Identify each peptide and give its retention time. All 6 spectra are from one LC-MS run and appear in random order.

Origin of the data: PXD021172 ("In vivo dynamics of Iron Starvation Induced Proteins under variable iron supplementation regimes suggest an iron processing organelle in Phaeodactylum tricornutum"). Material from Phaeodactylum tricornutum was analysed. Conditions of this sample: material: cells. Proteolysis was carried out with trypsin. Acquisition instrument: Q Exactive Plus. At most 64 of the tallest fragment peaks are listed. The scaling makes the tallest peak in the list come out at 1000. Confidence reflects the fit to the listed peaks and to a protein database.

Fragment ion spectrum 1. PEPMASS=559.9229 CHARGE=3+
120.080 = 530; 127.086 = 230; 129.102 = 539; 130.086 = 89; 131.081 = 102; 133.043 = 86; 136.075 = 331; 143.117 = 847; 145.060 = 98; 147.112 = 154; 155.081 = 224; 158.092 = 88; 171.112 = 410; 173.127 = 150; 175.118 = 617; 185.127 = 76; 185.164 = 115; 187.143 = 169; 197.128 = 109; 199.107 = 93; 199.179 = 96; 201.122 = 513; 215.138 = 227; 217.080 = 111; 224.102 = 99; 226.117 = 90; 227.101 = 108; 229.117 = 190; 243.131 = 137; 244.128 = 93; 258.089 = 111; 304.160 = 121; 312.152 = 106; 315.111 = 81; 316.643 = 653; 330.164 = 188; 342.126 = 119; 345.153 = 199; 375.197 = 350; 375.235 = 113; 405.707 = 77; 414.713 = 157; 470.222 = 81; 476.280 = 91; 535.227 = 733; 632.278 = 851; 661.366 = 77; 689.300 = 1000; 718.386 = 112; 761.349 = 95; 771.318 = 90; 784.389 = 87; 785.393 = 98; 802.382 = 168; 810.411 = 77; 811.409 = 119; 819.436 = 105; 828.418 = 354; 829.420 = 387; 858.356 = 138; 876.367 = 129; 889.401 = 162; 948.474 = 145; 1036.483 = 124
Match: DGPEDKFSLGPC(+57.02)AER (confidence 0.99)
Identified fragments:
m/z 120.080: imm(F)
m/z 127.086: internal GP-CO
m/z 133.043: imm(C(cam))
m/z 143.117: internal LG-CO
m/z 145.060: a2+
m/z 155.081: internal GP
m/z 158.092: y1-NH3+
m/z 171.112: internal LG
m/z 173.127: internal SL-CO
m/z 175.118: y1+
m/z 199.107: internal PE-CO
m/z 201.122: internal SL
m/z 227.101: internal PE
m/z 244.128: internal DK
m/z 258.089: internal PC(+57.02)
m/z 304.160: y2+
m/z 315.111: internal GPC(+57.02)
m/z 316.643: y5++
m/z 342.126: internal PED
m/z 345.153: y6++
m/z 375.197: y3+
m/z 470.222: y12+++
m/z 535.227: y4+
m/z 632.278: y5+
m/z 689.300: y6+
m/z 802.382: y7+
m/z 858.356: b8-H2O+
m/z 876.367: b8+
m/z 1036.483: y9+
RT: 38.0 min

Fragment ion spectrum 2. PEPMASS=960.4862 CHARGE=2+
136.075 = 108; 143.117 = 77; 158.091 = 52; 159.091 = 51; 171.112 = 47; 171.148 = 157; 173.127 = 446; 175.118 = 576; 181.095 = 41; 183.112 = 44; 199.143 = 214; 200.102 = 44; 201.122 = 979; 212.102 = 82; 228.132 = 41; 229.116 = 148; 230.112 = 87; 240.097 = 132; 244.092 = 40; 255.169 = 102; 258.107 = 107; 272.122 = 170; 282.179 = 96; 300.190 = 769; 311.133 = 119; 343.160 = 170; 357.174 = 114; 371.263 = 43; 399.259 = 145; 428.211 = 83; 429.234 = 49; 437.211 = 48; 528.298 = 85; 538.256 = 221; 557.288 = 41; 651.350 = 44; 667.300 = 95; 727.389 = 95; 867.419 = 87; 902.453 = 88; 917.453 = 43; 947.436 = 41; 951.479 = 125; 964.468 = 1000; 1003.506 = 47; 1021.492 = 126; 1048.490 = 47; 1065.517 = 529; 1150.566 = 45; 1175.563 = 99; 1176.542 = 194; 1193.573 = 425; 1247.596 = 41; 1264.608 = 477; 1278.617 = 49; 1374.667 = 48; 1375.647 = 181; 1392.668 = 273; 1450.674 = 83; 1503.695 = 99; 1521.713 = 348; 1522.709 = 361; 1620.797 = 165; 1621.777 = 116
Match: TVVVEQAQTPSLETFDR (confidence 0.99)
Identified fragments:
m/z 158.091: y1-NH3+
m/z 171.148: internal VV-CO
m/z 173.127: a2+
m/z 175.118: y1+
m/z 183.112: b2-H2O+
m/z 199.143: internal VV
m/z 200.102: internal QA
m/z 201.122: b2+
m/z 212.102: internal QT-H2O
m/z 229.116: internal VE
m/z 230.112: internal QT
m/z 240.097: internal EQ-H2O
m/z 258.107: internal EQ
m/z 282.179: b3-H2O+
m/z 300.190: b3+
m/z 357.174: internal VEQ
m/z 371.263: a4+
m/z 399.259: b4+
m/z 428.211: internal VEQA
m/z 437.211: y3+
m/z 528.298: b5+
m/z 538.256: y4+
m/z 667.300: y5+
m/z 727.389: b7+
m/z 867.419: y7+
m/z 947.436: y8-NH3+
m/z 951.479: parent-H2O++
m/z 964.468: y8+
m/z 1048.490: y9-NH3+
m/z 1065.517: y9+
m/z 1175.563: y10-H2O+
m/z 1176.542: y10-NH3+
m/z 1193.573: y10+
m/z 1247.596: y11-NH3+
m/z 1264.608: y11+
m/z 1374.667: y12-H2O+
m/z 1375.647: y12-NH3+
m/z 1392.668: y12+
m/z 1503.695: y13-H2O+
m/z 1521.713: y13+
m/z 1522.709: y13+ isotope
m/z 1620.797: y14+
RT: 50.3 min

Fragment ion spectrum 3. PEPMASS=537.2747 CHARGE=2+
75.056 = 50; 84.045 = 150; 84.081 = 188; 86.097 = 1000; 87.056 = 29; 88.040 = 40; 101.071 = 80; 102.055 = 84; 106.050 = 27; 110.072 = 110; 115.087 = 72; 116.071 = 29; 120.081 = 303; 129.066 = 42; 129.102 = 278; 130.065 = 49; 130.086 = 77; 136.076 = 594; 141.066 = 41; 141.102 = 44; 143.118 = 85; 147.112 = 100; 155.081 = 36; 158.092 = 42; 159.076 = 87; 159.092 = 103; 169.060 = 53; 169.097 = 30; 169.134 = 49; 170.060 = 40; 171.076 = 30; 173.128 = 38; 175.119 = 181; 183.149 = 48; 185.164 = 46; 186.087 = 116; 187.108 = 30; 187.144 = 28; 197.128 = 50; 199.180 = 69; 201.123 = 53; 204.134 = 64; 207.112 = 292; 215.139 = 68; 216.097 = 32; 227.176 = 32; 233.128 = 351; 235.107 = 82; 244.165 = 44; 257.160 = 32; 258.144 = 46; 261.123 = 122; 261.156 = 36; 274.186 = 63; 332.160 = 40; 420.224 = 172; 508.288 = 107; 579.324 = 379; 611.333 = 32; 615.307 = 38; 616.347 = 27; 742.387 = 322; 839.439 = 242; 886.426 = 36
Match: YAPYASFVR (confidence 0.99)
Identified fragments:
m/z 120.081: imm(F)
m/z 136.076: imm(Y)
m/z 158.092: y1-NH3+
m/z 175.119: y1+
m/z 207.112: a2+
m/z 235.107: b2+
m/z 257.160: y2-NH3+
m/z 274.186: y2+
m/z 332.160: b3+
m/z 420.224: y7++
m/z 508.288: y4+
m/z 579.324: y5+
m/z 742.387: y6+
m/z 839.439: y7+
RT: 41.9 min

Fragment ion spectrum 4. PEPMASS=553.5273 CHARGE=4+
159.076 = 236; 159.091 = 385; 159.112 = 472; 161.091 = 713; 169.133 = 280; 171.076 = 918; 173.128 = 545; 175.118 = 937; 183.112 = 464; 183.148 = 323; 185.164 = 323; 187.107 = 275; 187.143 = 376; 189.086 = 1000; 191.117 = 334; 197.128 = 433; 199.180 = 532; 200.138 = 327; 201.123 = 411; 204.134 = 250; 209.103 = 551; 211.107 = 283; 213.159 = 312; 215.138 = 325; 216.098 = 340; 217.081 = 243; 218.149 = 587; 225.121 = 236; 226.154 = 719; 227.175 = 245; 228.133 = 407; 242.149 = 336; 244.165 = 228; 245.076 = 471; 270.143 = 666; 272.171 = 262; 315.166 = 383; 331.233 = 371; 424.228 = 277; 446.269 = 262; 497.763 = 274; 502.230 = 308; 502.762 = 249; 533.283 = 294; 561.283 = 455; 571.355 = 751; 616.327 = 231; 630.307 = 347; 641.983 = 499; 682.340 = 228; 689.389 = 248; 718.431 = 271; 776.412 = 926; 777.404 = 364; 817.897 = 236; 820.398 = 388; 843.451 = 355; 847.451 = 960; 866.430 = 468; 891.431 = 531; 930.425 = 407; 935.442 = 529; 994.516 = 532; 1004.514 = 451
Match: STVPKM(+15.99)ELDEAFASKDDIAK (confidence 0.99)
Identified fragments:
m/z 161.091: a2+
m/z 171.076: b2-H2O+
m/z 189.086: b2+
m/z 200.138: y2-H2O+
m/z 201.123: y2-NH3+
m/z 218.149: y2+
m/z 270.143: b3-H2O+
m/z 331.233: y3+
m/z 424.228: y8++
m/z 497.763: y9++
m/z 502.230: internal PKM(+15.99)E
m/z 533.283: y10++
m/z 561.283: y5+
m/z 641.983: y17+++
m/z 776.412: y7+
m/z 847.451: y8+
m/z 994.516: y9+
RT: 36.6 min

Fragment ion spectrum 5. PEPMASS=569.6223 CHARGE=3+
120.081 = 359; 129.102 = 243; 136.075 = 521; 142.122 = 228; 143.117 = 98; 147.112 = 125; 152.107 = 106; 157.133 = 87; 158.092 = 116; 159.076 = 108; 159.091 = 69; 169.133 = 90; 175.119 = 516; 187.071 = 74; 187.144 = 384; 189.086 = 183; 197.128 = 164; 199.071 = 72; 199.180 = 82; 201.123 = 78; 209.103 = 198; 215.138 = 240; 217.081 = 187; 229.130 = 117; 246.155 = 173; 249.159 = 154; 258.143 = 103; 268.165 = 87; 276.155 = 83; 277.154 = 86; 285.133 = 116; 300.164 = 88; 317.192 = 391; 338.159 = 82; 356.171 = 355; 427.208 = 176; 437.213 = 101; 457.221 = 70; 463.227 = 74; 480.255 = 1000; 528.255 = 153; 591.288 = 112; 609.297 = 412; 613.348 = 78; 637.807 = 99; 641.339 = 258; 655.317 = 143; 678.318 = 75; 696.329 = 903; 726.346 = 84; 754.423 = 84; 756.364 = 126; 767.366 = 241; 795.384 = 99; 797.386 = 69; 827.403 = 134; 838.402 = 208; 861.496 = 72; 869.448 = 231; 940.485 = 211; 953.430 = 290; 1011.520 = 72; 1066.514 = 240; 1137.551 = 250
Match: LTAFHAIDAASEYAAR (confidence 0.99)
Identified fragments:
m/z 120.081: imm(F)
m/z 136.075: imm(Y)
m/z 158.092: y1-NH3+
m/z 159.076: internal AS
m/z 175.119: y1+
m/z 187.071: internal DA
m/z 187.144: a2+
m/z 189.086: internal SE-CO
m/z 197.128: b2-H2O+
m/z 199.071: internal SE-H2O
m/z 209.103: internal HA
m/z 215.138: b2+
m/z 217.081: internal SE
m/z 229.130: y2-NH3+
m/z 246.155: y2+
m/z 268.165: b3-H2O+
m/z 285.133: internal FH
m/z 300.164: y3-NH3+
m/z 317.192: y3+
m/z 356.171: internal AFH
m/z 427.208: internal AFHA
m/z 437.213: internal HAID
m/z 457.221: internal TAFH
m/z 463.227: y4-NH3+
m/z 480.255: y4+
m/z 591.288: y5-H2O+
m/z 609.297: y5+
m/z 613.348: a6+
m/z 637.807: y12++
m/z 641.339: b6+
m/z 678.318: y6-H2O+
m/z 696.329: y6+
m/z 754.423: b7+
m/z 767.366: y7+
m/z 797.386: y15++
m/z 838.402: y8+
m/z 869.448: b8+
m/z 940.485: b9+
m/z 953.430: y9+
m/z 1011.520: b10+
m/z 1066.514: y10+
m/z 1137.551: y11+
RT: 44.3 min

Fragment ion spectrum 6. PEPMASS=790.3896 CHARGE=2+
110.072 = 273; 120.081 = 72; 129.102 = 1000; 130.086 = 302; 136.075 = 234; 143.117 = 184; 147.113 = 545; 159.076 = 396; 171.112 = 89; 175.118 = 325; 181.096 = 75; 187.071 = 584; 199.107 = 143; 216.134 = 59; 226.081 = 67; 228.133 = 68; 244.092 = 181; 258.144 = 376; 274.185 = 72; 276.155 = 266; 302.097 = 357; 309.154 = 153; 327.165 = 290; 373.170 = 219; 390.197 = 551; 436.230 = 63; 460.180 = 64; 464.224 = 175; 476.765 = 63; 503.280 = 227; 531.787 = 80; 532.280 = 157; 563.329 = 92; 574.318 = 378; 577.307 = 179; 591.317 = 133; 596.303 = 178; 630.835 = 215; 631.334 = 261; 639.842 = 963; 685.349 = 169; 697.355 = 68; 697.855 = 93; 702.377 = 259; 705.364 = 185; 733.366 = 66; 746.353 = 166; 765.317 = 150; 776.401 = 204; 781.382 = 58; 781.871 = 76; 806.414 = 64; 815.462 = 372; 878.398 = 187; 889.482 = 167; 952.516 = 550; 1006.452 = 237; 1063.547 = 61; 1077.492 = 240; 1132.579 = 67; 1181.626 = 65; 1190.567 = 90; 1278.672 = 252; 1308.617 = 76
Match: DADPTQHLQALNEK (confidence 0.99)
Identified fragments:
m/z 110.072: imm(H)
m/z 129.102: y1-H2O+
m/z 130.086: y1-NH3+
m/z 147.113: y1+
m/z 159.076: a2+
m/z 171.112: internal PT-CO
m/z 181.096: internal PT-H2O
m/z 187.071: b2+
m/z 199.107: internal PT
m/z 226.081: internal NE-H2O
m/z 228.133: internal LN
m/z 244.092: internal NE
m/z 258.144: y2-H2O+
m/z 276.155: y2+
m/z 302.097: b3+
m/z 309.154: internal PTQ-H2O
m/z 327.165: internal PTQ
m/z 373.170: y3-NH3+
m/z 390.197: y3+
m/z 464.224: internal PTQH
m/z 476.765: y8++
m/z 503.280: y4+
m/z 531.787: y9-H2O++
m/z 532.280: y9-NH3++
m/z 574.318: y5+
m/z 577.307: internal PTQHL
m/z 591.317: y10++
m/z 630.835: y11-H2O++
m/z 631.334: y11-NH3++
m/z 639.842: y11++
m/z 685.349: y6-NH3+
m/z 697.355: y12++
m/z 697.855: y12++ isotope
m/z 702.377: y6+
m/z 705.364: internal PTQHLQ
m/z 765.317: b7+
m/z 781.382: parent-H2O++
m/z 781.871: parent-NH3++
m/z 815.462: y7+
m/z 878.398: b8+
m/z 952.516: y8+
m/z 1006.452: b9+
m/z 1063.547: y9-NH3+
m/z 1077.492: b10+
m/z 1181.626: y10+
m/z 1190.567: b11+
m/z 1278.672: y11+
RT: 30.0 min